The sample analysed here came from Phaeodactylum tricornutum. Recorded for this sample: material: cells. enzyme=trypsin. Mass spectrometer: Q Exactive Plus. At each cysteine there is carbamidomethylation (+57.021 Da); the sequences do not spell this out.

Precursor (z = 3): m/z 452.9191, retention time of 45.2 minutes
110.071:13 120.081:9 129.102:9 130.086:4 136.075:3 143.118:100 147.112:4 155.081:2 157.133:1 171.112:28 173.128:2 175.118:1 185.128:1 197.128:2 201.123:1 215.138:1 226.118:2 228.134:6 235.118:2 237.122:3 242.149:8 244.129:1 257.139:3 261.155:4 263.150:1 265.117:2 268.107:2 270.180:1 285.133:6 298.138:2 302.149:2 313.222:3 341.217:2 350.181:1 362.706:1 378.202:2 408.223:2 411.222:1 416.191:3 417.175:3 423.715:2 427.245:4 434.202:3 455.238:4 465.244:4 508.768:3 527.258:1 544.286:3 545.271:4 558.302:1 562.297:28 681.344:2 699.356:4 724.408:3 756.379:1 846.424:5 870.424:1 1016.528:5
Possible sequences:
#1 GIAVGIFHPGFNK	very high
Mods: none
Theoretical neutral mass: 1355.7350 Da
Precursor error: +0.3 ppm
Matched intensity: 85%
Cleavages seen: 10 of 12
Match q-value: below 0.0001
Protein: Short-chain dehydrogenase (PTTT1_LOCUS43901, A0A8J9SCX4)
Fragment matches:
110.071 13 immonium H
120.081 9 immonium F
129.102 9 y1-H2O
130.086 4 y1-NH3
136.075 3 ?
143.118 100 a2
147.112 4 y1
155.081 2 internal PG
157.133 1 internal IA-CO
171.112 28 b2
173.128 2 ?
175.118 1 ?
185.128 1 internal IA
197.128 2 ?
201.123 1 ?
215.138 1 ?
226.118 2 ?
228.134 6 internal AVG
235.118 2 internal HP
237.122 3 ?
242.149 8 b3
244.129 1 y2-NH3
257.139 3 internal FH-CO
261.155 4 y2
263.150 1 ?
265.117 2 ?
268.107 2 ?
270.180 1 internal VGI
285.133 6 internal FH
298.138 2 ?
302.149 2 internal PGF
313.222 3 a4
341.217 2 b4
350.181 1 y6^2
362.706 1 ?
378.202 2 ?
408.223 2 y3
411.222 1 ?
416.191 3 internal PGFN
417.175 3 ?
423.715 2 y7^2
427.245 4 ?
434.202 3 ?
455.238 4 internal GIFH
465.244 4 y4
508.768 3 y9^2
527.258 1 ?
544.286 3 ?
545.271 4 y5-NH3
558.302 1 y10^2
562.297 28 y5
681.344 2 ?
699.356 4 y6
724.408 3 ?
756.379 1 ?
846.424 5 y7
870.424 1 ?
1016.528 5 y9